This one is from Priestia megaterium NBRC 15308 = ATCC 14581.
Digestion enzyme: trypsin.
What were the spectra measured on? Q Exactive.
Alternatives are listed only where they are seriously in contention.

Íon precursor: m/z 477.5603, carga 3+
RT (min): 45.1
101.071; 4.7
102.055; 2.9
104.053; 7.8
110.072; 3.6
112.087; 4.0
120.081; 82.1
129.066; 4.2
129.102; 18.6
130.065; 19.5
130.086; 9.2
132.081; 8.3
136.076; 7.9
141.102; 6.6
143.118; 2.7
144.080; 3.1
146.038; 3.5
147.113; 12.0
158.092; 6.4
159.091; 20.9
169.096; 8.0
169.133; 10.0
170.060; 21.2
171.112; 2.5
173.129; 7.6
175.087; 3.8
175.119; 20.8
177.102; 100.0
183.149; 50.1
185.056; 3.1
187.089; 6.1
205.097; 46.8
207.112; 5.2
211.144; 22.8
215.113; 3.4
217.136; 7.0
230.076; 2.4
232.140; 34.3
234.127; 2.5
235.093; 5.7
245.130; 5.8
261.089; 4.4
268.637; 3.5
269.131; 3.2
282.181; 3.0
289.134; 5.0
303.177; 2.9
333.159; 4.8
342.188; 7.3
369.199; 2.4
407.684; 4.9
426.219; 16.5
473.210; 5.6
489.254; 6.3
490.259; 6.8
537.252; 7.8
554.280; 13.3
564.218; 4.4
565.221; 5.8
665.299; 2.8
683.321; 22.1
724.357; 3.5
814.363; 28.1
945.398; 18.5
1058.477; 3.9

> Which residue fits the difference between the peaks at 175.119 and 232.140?
Gap: 57.021 | Match: glycine (G) | Residue mass: 57.021

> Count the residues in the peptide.
Length: 13 residues.

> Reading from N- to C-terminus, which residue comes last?
Arginine, i.e. R.

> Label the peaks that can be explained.
imm. Q at 101.07, imm. E at 102.06, imm. M at 104.05, imm. H at 110.07, imm. R-NH3 at 112.09, imm. F at 120.08, int. AP-CO at 141.10, y1-NH3 at 158.09, int. AP at 169.10, y1 at 175.12, a2 at 177.10, int. PL-CO at 183.15, b2-H2O at 187.09, b2 at 205.10, int. PL at 211.14, y2-NH3 at 215.11, int. LM-CO at 217.14, y2 at 232.14, int. LM at 245.13, int. ME at 261.09, y5-NH3++ at 269.13, int. APL at 282.18, y6-H2O++ at 333.16, y3 at 369.20, y7++ at 407.68, y4 at 426.22, y5-NH3 at 537.25, y5 at 554.28, y6 at 683.32, y7 at 814.36, y8 at 945.40, y9 at 1058.48

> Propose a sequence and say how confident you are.
GFAPLMMEQGHGR, 0.99

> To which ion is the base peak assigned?
The peak at m/z 177.102 is assigned to a2, which represents the first 2 residues (GF), charge 1+, minus CO.

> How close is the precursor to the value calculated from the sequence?
Compared with the calculated m/z (477.5604), the error amounts to -0.3 ppm.